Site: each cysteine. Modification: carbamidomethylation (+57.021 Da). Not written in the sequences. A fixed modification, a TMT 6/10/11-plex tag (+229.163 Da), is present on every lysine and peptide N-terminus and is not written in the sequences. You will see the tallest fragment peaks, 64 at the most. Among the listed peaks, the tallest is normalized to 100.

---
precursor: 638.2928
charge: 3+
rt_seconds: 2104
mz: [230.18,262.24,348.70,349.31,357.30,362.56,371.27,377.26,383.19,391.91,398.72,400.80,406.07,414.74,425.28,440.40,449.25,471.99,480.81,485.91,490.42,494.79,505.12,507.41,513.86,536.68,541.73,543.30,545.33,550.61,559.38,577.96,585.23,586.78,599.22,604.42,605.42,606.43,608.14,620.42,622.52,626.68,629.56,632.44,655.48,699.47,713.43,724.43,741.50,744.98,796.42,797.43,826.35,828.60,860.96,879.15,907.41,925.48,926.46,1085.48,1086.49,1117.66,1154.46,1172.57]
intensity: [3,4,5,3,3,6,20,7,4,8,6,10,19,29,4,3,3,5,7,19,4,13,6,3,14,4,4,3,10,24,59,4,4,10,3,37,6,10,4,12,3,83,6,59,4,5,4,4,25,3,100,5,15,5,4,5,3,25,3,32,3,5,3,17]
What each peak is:
262.24: y2
349.31: a1
371.27: b4^2+
377.26: b1
398.72: y6^2+
414.74: b5^2+
425.28: y3
485.91: b6-H2O^2+
490.42: b2
494.79: b6^2+
543.30: y8^2+
550.61: b7-H2O^2+
559.38: b7^2+
585.23: y4
586.78: y9^2+
604.42: b3
605.42: b3 M+1
632.44: precursor-H2O^3+
655.48: y10^2+
699.47: y5
724.43: b4-NH3
741.50: b4
744.98: b10^2+
796.42: y6
797.43: y6 M+1
826.35: b11^2+
828.60: b5
907.41: y7-H2O
925.48: y7
926.46: y7 M+1
1085.48: y8
1086.49: y8 M+1
1117.66: b7
1154.46: y9-H2O
1172.57: y9
Sequences that fit:
- FINHSCEPNCYSR: 99%
Elemental formula: C78[13C]4H122N23[15N]O25S2; Monoisotopic mass: 1911.8559 Da; Precursor error: +0.4 ppm; Intensity explained: 69%; Cleavages seen: 11 of 12; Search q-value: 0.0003; Protein match: Histone-lysine N-methyltransferase 2A (KMT2A, Q03164); Location: 3904-3916; Organism: Homo sapiens; Neutral mass: 1911.857 Da; Order not fixed by the main ion series: S12-R13

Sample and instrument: The sample is from Homo sapiens. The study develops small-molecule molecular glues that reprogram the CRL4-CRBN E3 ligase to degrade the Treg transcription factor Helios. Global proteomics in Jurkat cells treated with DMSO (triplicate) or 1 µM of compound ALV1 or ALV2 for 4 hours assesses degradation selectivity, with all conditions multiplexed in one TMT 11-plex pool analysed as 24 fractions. The sample: run type: fraction series; strain: Jurkat; material: cells; health: T-cell acute lymphoblastic leukemia cell line; time: 4 hours; tmt channels: vehicle (DMSO) x3, ALV1 1 µM, ALV2 1 µM; fraction: 13. Peptides were generated by digestion with trypsin. Instrument = Orbitrap Fusion Lumos; fragmentation = CID. MS2 resolution: low (0.5 m/z tolerance).